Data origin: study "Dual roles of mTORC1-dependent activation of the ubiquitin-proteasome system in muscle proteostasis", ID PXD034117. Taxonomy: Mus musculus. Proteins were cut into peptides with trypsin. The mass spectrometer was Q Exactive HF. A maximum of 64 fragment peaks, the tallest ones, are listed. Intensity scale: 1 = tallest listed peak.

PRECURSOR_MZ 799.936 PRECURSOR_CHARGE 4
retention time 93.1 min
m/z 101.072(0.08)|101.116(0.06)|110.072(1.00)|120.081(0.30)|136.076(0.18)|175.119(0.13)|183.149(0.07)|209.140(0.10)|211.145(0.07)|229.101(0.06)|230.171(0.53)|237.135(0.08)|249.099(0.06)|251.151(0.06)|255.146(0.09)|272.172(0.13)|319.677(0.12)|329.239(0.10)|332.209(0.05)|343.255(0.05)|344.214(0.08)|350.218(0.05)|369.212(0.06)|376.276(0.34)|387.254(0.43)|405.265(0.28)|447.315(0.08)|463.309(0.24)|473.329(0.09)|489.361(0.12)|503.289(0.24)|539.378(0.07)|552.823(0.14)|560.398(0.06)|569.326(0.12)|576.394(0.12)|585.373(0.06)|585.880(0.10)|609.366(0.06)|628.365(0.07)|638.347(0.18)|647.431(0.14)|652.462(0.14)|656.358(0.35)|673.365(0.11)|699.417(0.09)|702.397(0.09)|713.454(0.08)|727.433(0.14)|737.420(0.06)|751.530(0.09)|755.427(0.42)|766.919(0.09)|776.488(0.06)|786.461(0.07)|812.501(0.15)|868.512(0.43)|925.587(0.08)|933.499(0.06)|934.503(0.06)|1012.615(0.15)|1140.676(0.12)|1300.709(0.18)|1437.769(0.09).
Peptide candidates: {"[TMT6plex]-GGPQSVIHVLADEVQHC[Carbamidomethyl]QSILNSLLPR": "near certain, 99%"}
Mods: a TMT 6/10/11-plex tag on the N-terminus and carbamidomethylation on C17 | Elemental formula: C136[13C]4H231N40[15N]O42S | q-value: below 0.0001 | Protein's organism: Mus musculus | Precursor neutral mass: 3195.715 Da
Peak assignments:
101.072,immonium Q
110.072,immonium H
175.119,y(1)
183.149,int(LP-CO)
209.140,int(HV-CO)
211.145,int(LP)
230.171,cleaved tag
237.135,int(HV)
251.151,int(IH)
255.146,y(2)-NH3
272.172,y(2)
344.214,b(2)
350.218,int(VIH)
503.289,b(8)++
552.823,b(9)++
569.326,b(4)
585.373,y(5)
609.366,b(10)++
628.365,a(5)
638.347,b(5)-H2O
656.358,b(5)
699.417,y(6)
702.397,b(12)++
727.433,a(6)
737.420,b(6)-H2O
755.427,b(6)
766.919,b(13)++
812.501,y(7)
868.512,b(7)
925.587,y(8)
1012.615,y(9)
1140.676,y(10)
1300.709,y(11)
1437.769,y(12)